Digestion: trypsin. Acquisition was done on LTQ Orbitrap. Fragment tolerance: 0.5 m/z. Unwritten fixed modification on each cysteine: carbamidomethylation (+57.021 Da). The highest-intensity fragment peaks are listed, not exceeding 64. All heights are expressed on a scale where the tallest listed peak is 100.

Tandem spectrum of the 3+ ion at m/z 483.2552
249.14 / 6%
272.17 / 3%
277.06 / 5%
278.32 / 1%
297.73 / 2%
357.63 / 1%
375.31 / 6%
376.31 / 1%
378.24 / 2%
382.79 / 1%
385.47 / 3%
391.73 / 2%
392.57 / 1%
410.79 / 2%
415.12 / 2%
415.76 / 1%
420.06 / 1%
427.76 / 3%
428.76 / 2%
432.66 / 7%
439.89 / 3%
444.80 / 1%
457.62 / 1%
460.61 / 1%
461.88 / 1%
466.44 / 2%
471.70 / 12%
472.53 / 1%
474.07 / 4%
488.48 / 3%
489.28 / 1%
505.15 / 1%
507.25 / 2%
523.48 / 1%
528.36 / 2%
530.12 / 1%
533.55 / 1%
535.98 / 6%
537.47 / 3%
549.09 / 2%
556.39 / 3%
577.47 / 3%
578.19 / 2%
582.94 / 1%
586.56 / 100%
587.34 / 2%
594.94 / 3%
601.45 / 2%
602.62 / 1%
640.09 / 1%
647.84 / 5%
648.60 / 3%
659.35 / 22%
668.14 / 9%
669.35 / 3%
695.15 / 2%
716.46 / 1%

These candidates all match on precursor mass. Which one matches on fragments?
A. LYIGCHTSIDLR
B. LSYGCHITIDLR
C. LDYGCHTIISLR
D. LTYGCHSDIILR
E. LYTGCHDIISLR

LYTGCHDIISLR, labeled E. Count of matched b and y ions: 6 for A, 4 for B, 8 for C, 6 for D and 12 for E.

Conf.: high
Annotation:
ion	m/z
y3+	375.31
y4+	488.48
y8++	507.25
y9++	535.98
y10++	586.56
y11++	668.14
b2+	277.06
b3+	378.24
b9++	537.47
b8-H2O++	471.70
a2+	249.14
y3+ iso1	376.31